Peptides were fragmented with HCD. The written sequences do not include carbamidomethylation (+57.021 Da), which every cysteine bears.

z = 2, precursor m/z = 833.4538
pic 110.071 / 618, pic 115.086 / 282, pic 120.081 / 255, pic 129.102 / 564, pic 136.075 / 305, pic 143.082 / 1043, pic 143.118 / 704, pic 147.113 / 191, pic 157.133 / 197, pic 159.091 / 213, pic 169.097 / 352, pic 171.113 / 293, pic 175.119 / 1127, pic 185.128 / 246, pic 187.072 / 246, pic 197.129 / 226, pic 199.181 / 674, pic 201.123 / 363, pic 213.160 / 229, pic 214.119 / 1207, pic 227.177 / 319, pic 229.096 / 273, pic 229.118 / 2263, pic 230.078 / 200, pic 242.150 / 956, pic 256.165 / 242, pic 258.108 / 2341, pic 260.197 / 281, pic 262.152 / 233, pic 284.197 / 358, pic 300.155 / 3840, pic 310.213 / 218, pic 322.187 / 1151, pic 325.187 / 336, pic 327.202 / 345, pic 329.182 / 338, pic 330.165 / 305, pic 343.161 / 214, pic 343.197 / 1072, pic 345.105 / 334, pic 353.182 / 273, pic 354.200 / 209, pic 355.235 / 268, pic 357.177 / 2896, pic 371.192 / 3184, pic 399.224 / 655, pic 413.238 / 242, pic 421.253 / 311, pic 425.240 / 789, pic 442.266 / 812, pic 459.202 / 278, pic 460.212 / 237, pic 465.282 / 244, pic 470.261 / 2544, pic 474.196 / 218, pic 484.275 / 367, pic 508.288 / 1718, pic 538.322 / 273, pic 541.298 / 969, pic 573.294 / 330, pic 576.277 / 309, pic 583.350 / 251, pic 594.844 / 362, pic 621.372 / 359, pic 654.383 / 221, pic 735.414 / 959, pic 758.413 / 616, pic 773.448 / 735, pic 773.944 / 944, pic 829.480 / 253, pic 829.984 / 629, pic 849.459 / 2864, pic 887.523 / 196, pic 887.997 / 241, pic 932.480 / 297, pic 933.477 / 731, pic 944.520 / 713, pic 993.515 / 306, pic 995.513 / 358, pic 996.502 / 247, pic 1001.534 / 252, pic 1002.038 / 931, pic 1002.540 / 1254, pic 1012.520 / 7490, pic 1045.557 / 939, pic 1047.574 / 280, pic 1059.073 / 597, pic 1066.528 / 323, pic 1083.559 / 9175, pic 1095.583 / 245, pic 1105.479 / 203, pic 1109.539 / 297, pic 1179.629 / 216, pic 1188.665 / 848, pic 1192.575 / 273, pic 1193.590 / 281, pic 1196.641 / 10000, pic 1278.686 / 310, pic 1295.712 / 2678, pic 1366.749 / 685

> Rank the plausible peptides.
LDAAVLAYNNLSVFR (prob. 0.99)

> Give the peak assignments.
175.12 y1, 322.19 y2, 421.25 y3, 508.29 y4, 621.37 y5, 735.41 y6, 849.46 y7, 1012.52 y8, 1083.56 y9, 1196.64 y10, 1295.71 y11, 1366.75 y12, 229.12 b2, 300.16 b3, 371.19 b4, 470.26 b5, 583.35 b6, 654.38 b7, 1066.53 y9-NH3, 1278.69 y11-NH3, 353.18 b4-H2O, 201.12 a2, 343.20 a4, 442.27 a5, 115.09 AA-CO internal, 143.08 AA internal, 143.12 AV-CO internal, 157.13 LA-CO internal, 171.11 AV internal, 185.13 LA internal, 187.07 DA internal, 213.16 VL internal, 242.15 AAV internal, 258.11 DAA internal, 284.20 AVL internal, 355.24 AAVL internal, 357.18 DAAV internal, 120.08 Imm-F, 136.08 Imm-Y

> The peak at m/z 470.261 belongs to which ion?
It is b5 at m/z 470.261: the first 5 residues (LDAAV), charge 1+.

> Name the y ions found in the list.
y1, y2, y3, y4, y5, y6, y7, y8, y9, y10, y11 and y12.

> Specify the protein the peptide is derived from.
Xaa-Arg dipeptidase (PM20D2, Q8IYS1), residues 228 to 242.